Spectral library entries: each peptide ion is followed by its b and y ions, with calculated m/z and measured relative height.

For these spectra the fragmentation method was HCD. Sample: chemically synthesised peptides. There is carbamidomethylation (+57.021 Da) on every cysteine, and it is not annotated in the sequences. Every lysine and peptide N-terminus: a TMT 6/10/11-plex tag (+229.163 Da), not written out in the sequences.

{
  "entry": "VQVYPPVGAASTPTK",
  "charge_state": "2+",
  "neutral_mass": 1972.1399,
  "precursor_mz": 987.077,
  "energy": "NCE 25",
  "mz": [719.429, 1254.725, 556.366, 574.376, 627.866, 329.239, 457.297, 1417.789, 961.552, 1157.673, 1399.778, 1012.603, 376.276, 675.424, 762.456, 833.493, 816.482, 1644.916, 709.398, 904.530, 1140.661, 1211.699, 1516.857, 822.962, 1298.731, 1069.624, 1597.879],
  "intensity": [1.00, 0.71, 0.37, 0.31, 0.25, 0.15, 0.15, 0.15, 0.12, 0.08, 0.08, 0.07, 0.06, 0.06, 0.06, 0.05, 0.04, 0.04, 0.03, 0.03, 0.03, 0.03, 0.03, 0.02, 0.02, 0.01, 0.01],
  "assignment": ["b4", "y11", "b3", "y3", "y11++", "b1", "b2", "y12", "y8", "y10", "b12", "b7", "y1", "y4", "y5", "y6", "b5", "y14", "y12++", "y7", "b9", "b10", "y13", "y14++", "b11", "b8", "b14"]
}

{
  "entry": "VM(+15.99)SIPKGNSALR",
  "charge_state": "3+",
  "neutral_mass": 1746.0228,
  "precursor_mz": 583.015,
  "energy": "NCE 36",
  "mz": [175.119, 446.272, 536.327, 329.239, 592.869, 1071.647, 730.421, 636.385, 563.306, 694.902, 676.390, 786.963, 617.337, 709.903, 476.274, 594.365, 651.386, 565.854, 359.240, 288.203, 560.315, 974.594],
  "intensity": [1.00, 0.56, 0.45, 0.34, 0.25, 0.21, 0.20, 0.19, 0.15, 0.14, 0.13, 0.13, 0.09, 0.09, 0.08, 0.07, 0.07, 0.06, 0.05, 0.04, 0.02, 0.02],
  "assignment": ["y1", "y4", "y8++", "b1", "y9++", "y8", "b10++", "y10++", "b3", "b9++", "b4", "b11++", "y6", "y11++", "b2", "b7++", "b8++", "b6++", "y3", "y2", "y5", "y7"]
}

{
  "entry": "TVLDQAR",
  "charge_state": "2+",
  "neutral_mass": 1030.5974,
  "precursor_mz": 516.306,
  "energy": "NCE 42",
  "mz": [374.215, 175.119, 658.397, 430.286, 331.218, 543.370, 786.456, 701.394, 602.326, 246.156, 489.242],
  "intensity": [1.00, 0.78, 0.63, 0.46, 0.34, 0.25, 0.12, 0.10, 0.09, 0.08, 0.07],
  "assignment": ["y3", "y1", "b4", "b2", "b1", "b3", "b5", "y6", "y5", "y2", "y4"]
}